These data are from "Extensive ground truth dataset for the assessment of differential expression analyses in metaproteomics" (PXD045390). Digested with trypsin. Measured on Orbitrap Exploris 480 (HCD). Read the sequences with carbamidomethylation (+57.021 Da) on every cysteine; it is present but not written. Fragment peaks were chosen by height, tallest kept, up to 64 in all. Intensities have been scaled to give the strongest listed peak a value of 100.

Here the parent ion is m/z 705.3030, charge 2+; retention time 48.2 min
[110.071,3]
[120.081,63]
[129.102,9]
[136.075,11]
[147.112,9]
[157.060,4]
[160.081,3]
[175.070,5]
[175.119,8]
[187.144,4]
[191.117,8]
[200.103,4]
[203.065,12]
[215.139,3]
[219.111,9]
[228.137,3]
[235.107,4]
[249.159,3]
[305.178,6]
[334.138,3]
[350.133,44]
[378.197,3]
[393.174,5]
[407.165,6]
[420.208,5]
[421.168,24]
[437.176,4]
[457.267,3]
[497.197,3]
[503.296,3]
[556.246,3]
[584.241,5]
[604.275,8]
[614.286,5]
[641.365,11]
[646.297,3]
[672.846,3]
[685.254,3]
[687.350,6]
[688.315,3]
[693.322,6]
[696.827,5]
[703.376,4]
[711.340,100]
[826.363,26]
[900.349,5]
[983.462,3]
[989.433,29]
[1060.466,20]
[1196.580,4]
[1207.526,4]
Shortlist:
1) SDFAYDPGHDGTK	99%
Modified residues: none; Calculated monoisotopic mass: 1408.5895 Da; Explained intensity: 81%; Bonds covered: 9 of 12; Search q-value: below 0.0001; Neutral mass: 1408.591 Da; Order not shown by the fragments: S1-D2, G8-H9, G11-T12
Assigned peaks: 147.112 (y1+), 305.178 (y3+), 420.208 (y4+), 614.286 (y6+), 711.340 (y7+), 826.363 (y8+), 989.433 (y9+), 1060.466 (y10+), 1207.526 (y11+), 604.275 (y11++), 203.065 (b2+), 350.133 (b3+), 421.168 (b4+), 584.241 (b5+), 129.102 (y1-H2O+), 693.322 (y7-H2O+), 175.070 (a2+), 393.174 (a4+), 191.117 (FA-CO internal), 219.111 (FA internal), 235.107 (AY internal), 334.138 (DFA internal), 407.165 (DPGH internal), 110.071 (imm. H), 120.081 (imm. F), 136.075 (imm. Y)